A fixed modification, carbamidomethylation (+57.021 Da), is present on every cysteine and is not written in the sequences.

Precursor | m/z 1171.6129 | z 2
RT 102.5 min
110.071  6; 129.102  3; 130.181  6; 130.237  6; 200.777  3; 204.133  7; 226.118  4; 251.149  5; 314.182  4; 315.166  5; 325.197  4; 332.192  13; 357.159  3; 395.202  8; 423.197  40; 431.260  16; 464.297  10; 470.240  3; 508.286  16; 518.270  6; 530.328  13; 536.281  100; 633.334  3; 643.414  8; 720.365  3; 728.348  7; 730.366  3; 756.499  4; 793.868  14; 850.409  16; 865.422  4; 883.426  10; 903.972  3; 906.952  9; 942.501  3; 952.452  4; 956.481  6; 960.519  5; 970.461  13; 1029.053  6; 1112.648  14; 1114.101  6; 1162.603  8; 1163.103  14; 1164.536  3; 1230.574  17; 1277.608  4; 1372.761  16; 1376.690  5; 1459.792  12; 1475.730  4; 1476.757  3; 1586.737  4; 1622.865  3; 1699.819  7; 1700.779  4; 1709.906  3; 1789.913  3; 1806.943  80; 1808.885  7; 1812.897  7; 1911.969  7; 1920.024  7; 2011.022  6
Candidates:
1. N[Deamidated]GLHLPSYSPYPQMIIVVQGK	99%
Modified residues: deamidation on N1 | Molecular formula: C108H168N26O30S | Theoretical neutral mass: 2341.2140 Da | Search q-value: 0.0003 | Measured neutral mass: 2341.211 Da
Fragment ions:
Imm-H	110.07
y1-H2O	129.10
y2	204.13
int(PQ)	226.12
int(LH)	251.15
y3-H2O	314.18
y3-NH3	315.17
y3	332.19
int(PQM)	357.16
a4	395.20
b4	423.20
y4	431.26
int(PQMI)	470.24
a5	508.29
b5-H2O	518.27
y5	530.33
b5	536.28
b6	633.33
y6	643.41
b7	720.37
b13++	728.35
y7	756.50
b14++	793.87
b15++	850.41
b8-H2O	865.42
b8	883.43
y16++	903.97
b16++	906.95
b9-H2O	952.45
b17++	956.48
y17++	960.52
b9	970.46
y18++	1029.05
y10	1112.65
y20++	1114.10
prec-H2O++	1162.60
prec-NH3++	1163.10
b11	1230.57
y12	1372.76
y13	1459.79
b14	1586.74
y14	1622.87
b15	1699.82
y15	1709.91
y16-NH3	1789.91
y16	1806.94
b16	1812.90
b17	1911.97
y17	1920.02
b18	2011.02

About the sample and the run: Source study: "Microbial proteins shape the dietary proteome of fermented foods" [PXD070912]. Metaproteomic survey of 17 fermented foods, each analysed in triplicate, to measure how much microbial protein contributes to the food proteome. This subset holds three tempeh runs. Experimental condition: material: tempeh; extract: SDS lysate, S-Trap tryptic peptides. Protein digestion was performed with trypsin. Note that the data were acquired on Orbitrap Exploris 480 with HCD fragmentation.